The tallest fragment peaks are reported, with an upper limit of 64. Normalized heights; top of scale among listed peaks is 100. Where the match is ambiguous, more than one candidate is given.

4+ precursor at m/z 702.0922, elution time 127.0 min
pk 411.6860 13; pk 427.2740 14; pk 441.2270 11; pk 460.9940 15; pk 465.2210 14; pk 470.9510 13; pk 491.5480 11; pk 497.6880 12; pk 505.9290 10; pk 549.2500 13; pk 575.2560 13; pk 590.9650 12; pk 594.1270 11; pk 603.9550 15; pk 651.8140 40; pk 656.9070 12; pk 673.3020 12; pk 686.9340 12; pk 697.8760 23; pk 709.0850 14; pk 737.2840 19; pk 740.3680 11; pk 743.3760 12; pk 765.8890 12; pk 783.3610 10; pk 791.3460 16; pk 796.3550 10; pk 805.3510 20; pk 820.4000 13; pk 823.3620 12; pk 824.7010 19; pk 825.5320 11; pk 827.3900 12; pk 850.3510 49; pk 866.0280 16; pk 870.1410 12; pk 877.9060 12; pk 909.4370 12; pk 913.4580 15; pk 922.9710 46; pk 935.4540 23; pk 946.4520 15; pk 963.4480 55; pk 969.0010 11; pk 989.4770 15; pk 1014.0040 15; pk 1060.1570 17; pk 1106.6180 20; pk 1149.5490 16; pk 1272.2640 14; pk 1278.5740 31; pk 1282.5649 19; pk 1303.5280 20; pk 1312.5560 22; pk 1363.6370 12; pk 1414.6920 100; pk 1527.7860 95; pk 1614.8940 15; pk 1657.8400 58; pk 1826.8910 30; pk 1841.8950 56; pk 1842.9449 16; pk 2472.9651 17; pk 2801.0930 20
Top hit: SM[Dioxidation]GGKEDLIWELLNQAQEHFGKDK (0.35)
Neutral mass: 2804.340 Da
Fragment matches:
ion	m/z
b10²⁺	575.2560
b7	737.2840
y14-NH3²⁺	820.4000
b8	850.3510
b16²⁺	909.4370
y15-NH3²⁺	913.4580
b9	963.4480
b11	1278.5740
y12	1414.6920
y13	1527.7860
y15	1842.9449

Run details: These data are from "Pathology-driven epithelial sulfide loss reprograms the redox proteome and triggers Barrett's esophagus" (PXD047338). Sample source (organism): Homo sapiens. Sample conditions: material: esophageal biopsy. Digestion of the proteins employed trypsin. Measurements were performed with timsTOF Pro 2 as the instrument.